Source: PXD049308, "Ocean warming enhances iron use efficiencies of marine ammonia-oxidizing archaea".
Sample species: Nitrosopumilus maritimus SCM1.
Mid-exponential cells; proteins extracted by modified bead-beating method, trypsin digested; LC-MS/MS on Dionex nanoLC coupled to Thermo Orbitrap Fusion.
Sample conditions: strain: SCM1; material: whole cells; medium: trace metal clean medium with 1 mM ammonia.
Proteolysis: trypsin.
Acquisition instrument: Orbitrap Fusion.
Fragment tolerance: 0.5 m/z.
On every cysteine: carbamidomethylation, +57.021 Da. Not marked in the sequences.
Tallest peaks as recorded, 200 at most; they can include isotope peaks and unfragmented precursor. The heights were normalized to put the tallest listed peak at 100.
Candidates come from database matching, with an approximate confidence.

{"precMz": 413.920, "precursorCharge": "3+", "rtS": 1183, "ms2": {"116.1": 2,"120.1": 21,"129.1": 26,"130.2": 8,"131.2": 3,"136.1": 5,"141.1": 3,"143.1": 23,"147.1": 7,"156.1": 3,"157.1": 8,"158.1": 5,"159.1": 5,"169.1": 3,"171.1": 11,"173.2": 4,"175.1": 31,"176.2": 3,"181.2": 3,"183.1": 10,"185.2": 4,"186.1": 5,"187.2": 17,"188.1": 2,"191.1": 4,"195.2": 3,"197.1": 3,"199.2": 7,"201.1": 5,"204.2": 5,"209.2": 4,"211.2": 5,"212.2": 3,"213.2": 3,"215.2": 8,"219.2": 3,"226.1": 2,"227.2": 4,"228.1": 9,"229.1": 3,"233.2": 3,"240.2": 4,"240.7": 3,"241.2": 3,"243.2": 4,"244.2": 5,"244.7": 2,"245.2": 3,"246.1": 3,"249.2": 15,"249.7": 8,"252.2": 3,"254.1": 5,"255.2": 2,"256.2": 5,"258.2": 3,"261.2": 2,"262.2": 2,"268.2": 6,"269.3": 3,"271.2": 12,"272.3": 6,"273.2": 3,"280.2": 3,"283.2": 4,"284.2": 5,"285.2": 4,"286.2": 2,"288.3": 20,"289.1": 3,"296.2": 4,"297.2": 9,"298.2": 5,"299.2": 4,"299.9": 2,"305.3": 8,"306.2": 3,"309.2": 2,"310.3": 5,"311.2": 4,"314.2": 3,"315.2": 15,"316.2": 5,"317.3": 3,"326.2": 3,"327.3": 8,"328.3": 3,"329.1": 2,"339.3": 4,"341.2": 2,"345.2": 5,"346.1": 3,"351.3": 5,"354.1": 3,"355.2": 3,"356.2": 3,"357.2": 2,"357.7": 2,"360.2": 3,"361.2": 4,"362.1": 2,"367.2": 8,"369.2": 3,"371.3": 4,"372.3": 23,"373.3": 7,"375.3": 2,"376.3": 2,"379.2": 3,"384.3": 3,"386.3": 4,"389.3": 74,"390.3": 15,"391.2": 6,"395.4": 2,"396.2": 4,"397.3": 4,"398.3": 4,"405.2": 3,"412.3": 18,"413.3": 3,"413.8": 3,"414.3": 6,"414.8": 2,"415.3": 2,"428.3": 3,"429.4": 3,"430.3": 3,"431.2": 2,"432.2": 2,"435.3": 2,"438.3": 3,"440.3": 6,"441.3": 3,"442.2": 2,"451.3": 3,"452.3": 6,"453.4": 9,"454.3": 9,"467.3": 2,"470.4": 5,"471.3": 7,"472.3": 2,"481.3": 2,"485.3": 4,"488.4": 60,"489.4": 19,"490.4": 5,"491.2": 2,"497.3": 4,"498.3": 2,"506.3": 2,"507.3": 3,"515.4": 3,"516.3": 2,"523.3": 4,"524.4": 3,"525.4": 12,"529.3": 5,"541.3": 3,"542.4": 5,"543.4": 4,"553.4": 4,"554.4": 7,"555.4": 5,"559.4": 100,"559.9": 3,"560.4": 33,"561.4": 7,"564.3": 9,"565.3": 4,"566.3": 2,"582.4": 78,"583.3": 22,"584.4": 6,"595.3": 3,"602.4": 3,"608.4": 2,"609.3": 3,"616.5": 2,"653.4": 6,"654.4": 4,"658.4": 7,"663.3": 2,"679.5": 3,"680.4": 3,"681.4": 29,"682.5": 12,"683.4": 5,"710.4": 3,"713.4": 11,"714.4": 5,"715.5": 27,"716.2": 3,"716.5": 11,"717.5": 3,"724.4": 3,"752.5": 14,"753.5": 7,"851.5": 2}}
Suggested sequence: KGEPIGVAVTIR (99%)
Formula: C55H98N16O16
Theoretical neutral mass: 1238.7347 Da
Share of listed intensity explained: 43%
Backbone bonds with an ion: 8 of 11
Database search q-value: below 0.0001
From protein: Large ribosomal subunit protein uL5 (rpl5, A9A5I2)
Order not fixed by the main ion series: K1-E3, P4-I5
Explained peaks: 175.1 y1; 271.2 y2-NH3; 288.3 y2; 297.2 b3-H2O; 315.2 b3; 372.3 y3-NH3; 373.3 y3-NH3 iso1; 389.3 y3; 390.3 y3 iso1; 454.3 y9-H2O++; 488.4 y4; 489.4 y4 iso1; 525.4 b5; 559.4 y5; 564.3 b6-H2O; 565.3 b6-H2O iso1; 582.4 b6; 583.3 b6 iso1; 658.4 y6; 681.4 b7; 682.5 b7 iso1; 715.5 y7; 752.5 b8; 753.5 b8 iso1